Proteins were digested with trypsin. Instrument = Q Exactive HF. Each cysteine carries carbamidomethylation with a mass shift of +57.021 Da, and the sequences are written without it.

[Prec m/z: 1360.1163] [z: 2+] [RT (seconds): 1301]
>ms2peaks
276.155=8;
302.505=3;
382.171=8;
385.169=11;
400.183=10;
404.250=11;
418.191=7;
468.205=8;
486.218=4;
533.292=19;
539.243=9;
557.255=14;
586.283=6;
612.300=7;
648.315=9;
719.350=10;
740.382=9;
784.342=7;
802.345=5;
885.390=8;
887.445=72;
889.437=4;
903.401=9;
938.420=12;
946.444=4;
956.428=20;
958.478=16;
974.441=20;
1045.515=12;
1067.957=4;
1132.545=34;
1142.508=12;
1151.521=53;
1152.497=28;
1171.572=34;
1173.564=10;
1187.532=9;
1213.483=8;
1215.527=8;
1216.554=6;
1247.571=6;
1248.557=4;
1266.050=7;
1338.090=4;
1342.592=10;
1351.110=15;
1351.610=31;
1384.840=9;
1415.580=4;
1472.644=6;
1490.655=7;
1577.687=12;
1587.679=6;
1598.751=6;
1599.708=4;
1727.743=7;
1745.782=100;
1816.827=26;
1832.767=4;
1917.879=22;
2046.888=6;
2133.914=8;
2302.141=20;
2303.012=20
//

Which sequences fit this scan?
TSTGAPASETAPASENDSSAPAADEKKE
Assignment confidence: confident
Alternatives: none found

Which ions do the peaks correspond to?
276.155 → y2
385.169 → int. PASE
400.183 → b5-H2O
404.250 → y3
418.191 → b5
486.218 → int. PASET
533.292 → y4
557.255 → int. PASETA
586.283 → b7
612.300 → int. PAADEK
648.315 → y5
719.350 → y6
784.342 → b9-H2O
802.345 → b9
885.390 → b10-H2O
887.445 → y8
903.401 → b10
946.444 → a11
956.428 → b11-H2O
958.478 → y9
974.441 → b11
1045.515 → y10
1132.545 → y11
1142.508 → y23-H2O^2
1151.521 → y23^2
1215.527 → y25^2
1247.571 → y12
1266.050 → y26^2
1351.110 → prec-H2O^2
1351.610 → prec-NH3^2
1472.644 → b16
1490.655 → y14
1577.687 → y15
1587.679 → b17
1727.743 → y17-H2O
1745.782 → y17
1816.827 → y18
1832.767 → b20
1917.879 → y19
2046.888 → y20
2133.914 → y21

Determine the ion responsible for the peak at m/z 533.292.
The peak at m/z 533.292 belongs to y4, i.e. the last 4 residues (EKKE), charge 1+.

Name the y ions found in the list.
y2, y3, y4, y5, y6, y8, y9, y10, y11, y12, y14, y15, y17, y18, y19, y20, y21, y23, y25 and y26.

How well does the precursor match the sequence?
Against the calculated m/z of 1360.1125, the error is +2.8 ppm.

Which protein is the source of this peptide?
Uncharacterized protein (100116625, A0A7M7G319), residues 220 to 247.